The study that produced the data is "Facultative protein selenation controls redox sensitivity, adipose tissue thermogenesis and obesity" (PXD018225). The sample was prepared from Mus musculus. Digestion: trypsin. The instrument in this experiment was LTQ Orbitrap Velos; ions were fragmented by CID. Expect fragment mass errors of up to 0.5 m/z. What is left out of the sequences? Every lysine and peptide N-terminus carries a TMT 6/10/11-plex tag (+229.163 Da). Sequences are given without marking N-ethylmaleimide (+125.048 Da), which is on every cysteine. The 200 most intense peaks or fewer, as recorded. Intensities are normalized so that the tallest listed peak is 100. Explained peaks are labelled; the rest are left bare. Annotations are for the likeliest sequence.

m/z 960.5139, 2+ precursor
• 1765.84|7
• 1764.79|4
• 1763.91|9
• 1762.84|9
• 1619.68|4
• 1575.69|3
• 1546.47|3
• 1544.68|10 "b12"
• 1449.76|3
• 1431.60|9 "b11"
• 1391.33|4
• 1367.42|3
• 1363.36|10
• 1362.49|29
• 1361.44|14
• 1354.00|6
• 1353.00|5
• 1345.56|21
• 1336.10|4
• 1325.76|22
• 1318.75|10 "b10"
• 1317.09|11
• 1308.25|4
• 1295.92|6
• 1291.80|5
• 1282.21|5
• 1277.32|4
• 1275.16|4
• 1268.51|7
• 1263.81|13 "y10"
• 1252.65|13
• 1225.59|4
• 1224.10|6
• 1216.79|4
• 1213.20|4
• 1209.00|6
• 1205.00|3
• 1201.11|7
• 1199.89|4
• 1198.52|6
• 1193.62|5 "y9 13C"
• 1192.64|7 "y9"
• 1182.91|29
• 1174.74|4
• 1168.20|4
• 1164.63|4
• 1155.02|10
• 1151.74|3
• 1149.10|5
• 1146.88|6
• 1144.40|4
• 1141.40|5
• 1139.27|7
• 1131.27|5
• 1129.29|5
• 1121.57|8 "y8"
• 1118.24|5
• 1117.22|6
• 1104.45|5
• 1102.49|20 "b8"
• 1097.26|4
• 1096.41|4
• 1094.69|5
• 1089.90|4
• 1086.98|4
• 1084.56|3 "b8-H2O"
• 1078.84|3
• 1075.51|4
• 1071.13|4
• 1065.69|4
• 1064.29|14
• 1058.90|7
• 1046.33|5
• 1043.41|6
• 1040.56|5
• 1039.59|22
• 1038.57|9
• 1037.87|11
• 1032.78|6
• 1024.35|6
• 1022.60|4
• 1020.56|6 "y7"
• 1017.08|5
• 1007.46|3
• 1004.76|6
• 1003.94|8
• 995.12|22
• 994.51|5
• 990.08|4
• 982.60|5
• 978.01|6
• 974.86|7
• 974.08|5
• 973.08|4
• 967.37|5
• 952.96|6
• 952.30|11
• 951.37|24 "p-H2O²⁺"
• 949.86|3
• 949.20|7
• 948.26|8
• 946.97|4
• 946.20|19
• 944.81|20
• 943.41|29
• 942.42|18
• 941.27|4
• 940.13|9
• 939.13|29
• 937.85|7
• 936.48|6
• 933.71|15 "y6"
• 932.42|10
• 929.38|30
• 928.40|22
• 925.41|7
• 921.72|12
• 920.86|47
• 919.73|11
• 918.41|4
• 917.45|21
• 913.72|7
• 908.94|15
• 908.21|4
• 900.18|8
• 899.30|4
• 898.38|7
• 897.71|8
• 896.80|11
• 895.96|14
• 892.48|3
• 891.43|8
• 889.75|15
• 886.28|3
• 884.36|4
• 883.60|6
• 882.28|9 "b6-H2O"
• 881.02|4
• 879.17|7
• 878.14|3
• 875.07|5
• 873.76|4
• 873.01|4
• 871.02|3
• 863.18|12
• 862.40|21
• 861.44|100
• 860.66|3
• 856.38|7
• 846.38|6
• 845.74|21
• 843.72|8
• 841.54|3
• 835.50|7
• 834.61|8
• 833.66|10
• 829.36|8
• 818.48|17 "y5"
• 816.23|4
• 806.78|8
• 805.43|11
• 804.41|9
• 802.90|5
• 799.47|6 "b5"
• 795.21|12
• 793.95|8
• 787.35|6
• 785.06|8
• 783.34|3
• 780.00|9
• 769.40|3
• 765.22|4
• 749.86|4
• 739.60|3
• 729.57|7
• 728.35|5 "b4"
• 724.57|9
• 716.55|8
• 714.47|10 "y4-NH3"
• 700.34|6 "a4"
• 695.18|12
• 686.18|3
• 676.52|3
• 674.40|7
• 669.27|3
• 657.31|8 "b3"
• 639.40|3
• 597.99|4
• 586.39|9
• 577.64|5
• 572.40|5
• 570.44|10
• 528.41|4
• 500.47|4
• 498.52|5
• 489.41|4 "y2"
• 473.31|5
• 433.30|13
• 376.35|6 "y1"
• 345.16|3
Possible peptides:
#1 ACQAATSDSELLK, 90%
Mods: only the fixed ones | Theoretical neutral mass: 1919.0076 Da | Precursor mass error: +3.0 ppm | Backbone bonds with an ion: 9 of 12 | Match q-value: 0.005 | Protein: Talin-2 (Tln2, Q71LX4) | Measured neutral mass: 1919.013 Da